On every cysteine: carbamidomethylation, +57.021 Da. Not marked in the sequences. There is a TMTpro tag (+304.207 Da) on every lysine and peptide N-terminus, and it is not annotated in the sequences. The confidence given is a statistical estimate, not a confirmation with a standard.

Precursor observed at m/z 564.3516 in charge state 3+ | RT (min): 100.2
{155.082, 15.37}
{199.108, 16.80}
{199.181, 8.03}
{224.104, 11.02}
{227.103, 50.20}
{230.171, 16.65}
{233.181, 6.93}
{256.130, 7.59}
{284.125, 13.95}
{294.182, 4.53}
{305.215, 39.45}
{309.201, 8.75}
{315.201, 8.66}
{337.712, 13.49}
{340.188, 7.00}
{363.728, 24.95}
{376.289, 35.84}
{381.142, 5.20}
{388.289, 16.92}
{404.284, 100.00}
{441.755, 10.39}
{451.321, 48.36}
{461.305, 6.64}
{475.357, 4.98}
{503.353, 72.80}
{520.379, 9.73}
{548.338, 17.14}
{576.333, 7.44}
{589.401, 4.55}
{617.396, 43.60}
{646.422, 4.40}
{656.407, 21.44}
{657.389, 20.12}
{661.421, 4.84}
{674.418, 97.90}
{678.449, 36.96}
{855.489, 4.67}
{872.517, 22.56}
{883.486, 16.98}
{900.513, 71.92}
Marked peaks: 155.082: internal GP | 199.108: internal PE-CO | 227.103: internal PE | 284.125: internal GPE | 305.215: whole tag | 340.188: internal PEI | 376.289: a1 | 404.284: b1 | 451.321: y1 | 475.357: a2 | 503.353: b2 | 548.338: y2-NH3 | 589.401: a3 | 617.396: b3 | 646.422: a4 | 656.407: b4-H2O | 657.389: b4-NH3 | 661.421: y3-NH3 | 674.418: b4 | 678.449: y3 | 872.517: a6 | 883.486: b6-NH3 | 900.513: b6
Sequences that fit:
  VVNGPEILNK, 99%
Modified residues: only the fixed ones
Elemental formula: C64[13C]14H133N15[15N]4O21
Precursor error: +3.3 ppm
Matched intensity: 82%
Bonds covered: 7 of 9
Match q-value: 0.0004
Protein match: Vesicle-fusing ATPase (Nsf, Q9QUL6)
Protein positions: 284-293
Taxon: Rattus norvegicus
Precursor neutral mass: 1690.033 Da

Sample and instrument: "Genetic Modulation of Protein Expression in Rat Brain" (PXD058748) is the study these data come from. This sample is of Rattus norvegicus origin. Sample conditions: material: whole brain. Proteins were subjected to digestion with trypsin. Precursors were fragmented using HCD; instrument: Orbitrap Fusion.